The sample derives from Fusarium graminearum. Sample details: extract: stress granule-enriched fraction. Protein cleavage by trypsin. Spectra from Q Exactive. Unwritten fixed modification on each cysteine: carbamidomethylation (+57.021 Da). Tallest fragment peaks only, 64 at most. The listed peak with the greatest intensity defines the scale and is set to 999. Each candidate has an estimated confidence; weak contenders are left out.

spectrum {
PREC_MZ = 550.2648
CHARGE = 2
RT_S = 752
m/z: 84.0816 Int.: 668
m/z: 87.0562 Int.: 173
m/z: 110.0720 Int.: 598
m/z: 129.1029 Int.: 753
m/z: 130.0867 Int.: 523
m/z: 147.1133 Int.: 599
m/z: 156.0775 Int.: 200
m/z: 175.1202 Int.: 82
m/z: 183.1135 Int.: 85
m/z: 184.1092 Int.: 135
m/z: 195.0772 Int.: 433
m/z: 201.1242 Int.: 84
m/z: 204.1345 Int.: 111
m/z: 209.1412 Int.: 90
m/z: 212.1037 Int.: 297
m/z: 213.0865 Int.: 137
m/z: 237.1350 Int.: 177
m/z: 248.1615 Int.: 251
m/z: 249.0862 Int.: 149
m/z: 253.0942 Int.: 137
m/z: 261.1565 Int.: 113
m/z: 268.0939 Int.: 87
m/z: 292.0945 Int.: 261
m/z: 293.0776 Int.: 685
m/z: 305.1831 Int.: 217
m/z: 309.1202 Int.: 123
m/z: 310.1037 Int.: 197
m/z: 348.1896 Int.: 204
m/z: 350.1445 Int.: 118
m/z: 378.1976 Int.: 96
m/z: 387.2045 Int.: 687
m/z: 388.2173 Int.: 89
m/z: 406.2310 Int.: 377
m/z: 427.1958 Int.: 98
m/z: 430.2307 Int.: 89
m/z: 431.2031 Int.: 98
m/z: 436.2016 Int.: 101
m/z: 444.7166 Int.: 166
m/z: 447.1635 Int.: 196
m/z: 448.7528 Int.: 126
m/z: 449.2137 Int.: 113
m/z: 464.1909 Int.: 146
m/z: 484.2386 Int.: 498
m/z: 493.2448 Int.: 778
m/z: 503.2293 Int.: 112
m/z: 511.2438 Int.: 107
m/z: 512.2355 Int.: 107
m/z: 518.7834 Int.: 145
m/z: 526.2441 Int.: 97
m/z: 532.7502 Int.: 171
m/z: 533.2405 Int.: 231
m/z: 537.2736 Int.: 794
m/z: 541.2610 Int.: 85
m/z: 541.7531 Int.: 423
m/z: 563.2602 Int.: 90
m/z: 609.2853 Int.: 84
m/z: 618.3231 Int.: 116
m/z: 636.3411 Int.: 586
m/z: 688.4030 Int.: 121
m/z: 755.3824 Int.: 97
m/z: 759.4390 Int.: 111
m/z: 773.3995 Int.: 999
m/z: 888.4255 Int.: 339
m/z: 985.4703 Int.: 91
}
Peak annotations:
147.1133: y1
248.1615: y2
305.1831: y3
406.2310: y4
537.2736: y5
636.3411: y6
773.3995: y7
387.2045: y7++
888.4255: y8
444.7166: y8++
493.2448: y9++
212.1037: b2
464.1909: b4
563.2602: b5
129.1029: y1-H2O
130.0867: y1-NH3
388.2173: y4-H2O
755.3824: y7-H2O
378.1976: y7-H2O++
436.2016: y8-NH3++
484.2386: y9-H2O++
195.0772: b2-NH3
309.1202: b3-H2O
310.1037: b3-NH3
447.1635: b4-NH3
87.0562: a1
184.1092: a2
541.2610: p-H2O++
541.7531: p-NH3++
209.1412: internal HV-CO
213.0865: internal PD
237.1350: internal HV
253.0942: internal DH
350.1445: internal PDH
449.2137: internal PDHV
84.0816: Imm-K-NH3
110.0720: Imm-H
Matches:
- NPDHVMTGTK [very strong, 99%]
Molecular formula: C45H74N14O16S
Backbone bonds with an ion: 9 of 9
From protein: Translation initiation factor IF2/IF5 domain-containing protein (FUG_LOCUS179050, A0A2H3GNT0)
Observed mass: 1098.515 Da
Order not fixed by the main ion series: none
Probable second peptide in the scan: M[Oxidation]GHAGAIVSGGK (2+, m/z 550.78): y2 204.1345, y3 261.1565, y4 348.1896, y8 688.4030, y9 759.4390